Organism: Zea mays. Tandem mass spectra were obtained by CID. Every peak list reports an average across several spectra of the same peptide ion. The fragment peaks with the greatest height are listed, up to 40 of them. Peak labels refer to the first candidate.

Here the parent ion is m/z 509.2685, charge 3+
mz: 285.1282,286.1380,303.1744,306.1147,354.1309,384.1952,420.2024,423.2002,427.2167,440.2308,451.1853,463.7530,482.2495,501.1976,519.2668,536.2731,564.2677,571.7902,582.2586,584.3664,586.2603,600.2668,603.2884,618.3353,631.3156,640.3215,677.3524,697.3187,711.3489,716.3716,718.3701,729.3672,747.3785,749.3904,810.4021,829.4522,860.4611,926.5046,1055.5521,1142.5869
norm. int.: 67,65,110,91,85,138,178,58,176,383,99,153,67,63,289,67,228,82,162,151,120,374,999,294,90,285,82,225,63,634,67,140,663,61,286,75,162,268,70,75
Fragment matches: 303.1744 y2 +QR, 440.2308 y3 +H, 603.2884 y4 +Y, 716.3716 y5 +I, 829.4522 y6 +I, 926.5046 y7 +P, 463.7530 y7^2, 1055.5521 y8 +E, 1142.5869 y9 +S, 571.7902 y9^2, 640.3215 y10^2 +H, 427.2167 y10^3, 384.1952 b3 +VFH, 600.2668 b5 +SE, 697.3187 b6 +P, 810.4021 b7 +I, 423.2002 y3-17, 586.2603 y4-17, 519.2668 y8-18^2, 631.3156 y10-18^2, 582.2586 b5-18, 285.1282 int FH, 354.1309 int HSE, 451.1853 int HSEP, 501.1976 int FHSE
Match: VFHSEPIIYHQR (prob. 0.99)
Calculated mass: 1524.7837 Da
Intensity explained: 69%
Cleavages seen: 9 of 11
Stretches of unproven order: V1-F2, Q11-R12